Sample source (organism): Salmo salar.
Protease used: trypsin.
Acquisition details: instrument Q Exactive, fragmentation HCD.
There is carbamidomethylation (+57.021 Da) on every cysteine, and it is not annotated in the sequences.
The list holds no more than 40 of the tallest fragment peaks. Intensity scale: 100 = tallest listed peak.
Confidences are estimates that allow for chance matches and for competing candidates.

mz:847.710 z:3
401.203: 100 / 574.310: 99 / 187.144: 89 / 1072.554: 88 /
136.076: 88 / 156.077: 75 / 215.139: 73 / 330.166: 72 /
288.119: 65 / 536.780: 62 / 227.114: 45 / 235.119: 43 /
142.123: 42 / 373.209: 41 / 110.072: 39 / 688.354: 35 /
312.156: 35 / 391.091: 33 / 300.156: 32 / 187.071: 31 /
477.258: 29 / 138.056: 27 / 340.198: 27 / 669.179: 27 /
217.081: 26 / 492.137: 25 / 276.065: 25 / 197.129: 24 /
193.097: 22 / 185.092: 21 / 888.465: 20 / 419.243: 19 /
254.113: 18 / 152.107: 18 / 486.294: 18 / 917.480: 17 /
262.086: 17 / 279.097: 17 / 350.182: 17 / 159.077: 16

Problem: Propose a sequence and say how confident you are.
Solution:
  LTDAIDATCDDYDPSSINPHIAH, 0.99

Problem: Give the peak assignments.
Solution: {"b4": 401.20, "y5": 574.31, "a2": 187.14, "y10": 1072.55, "immonium Y": 136.08, "y1": 156.08, "b2": 215.14, "b3": 330.17, "internal-TDA": 288.12, "y10^2+": 536.78, "y2": 227.11, "internal-PH": 235.12, "a4": 373.21, "immonium H": 110.07, "y6": 688.35, "b3-H2O": 312.16, "internal-CDD": 391.09, "internal-DAI": 300.16, "internal-DA": 187.07, "y4": 477.26, "y3": 340.20, "internal-TD": 217.08, "internal-TCDD": 492.14, "internal-CD": 276.07, "b2-H2O": 197.13, "internal-PS": 185.09, "y8": 888.47, "internal-PHIA": 419.24, "internal-TC": 262.09, "internal-DY": 279.10, "internal-DA-CO": 159.08}

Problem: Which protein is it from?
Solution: Albumin 1 (alb1, P21848), residues 476 to 498 (not unique: other genes encoding it, 1).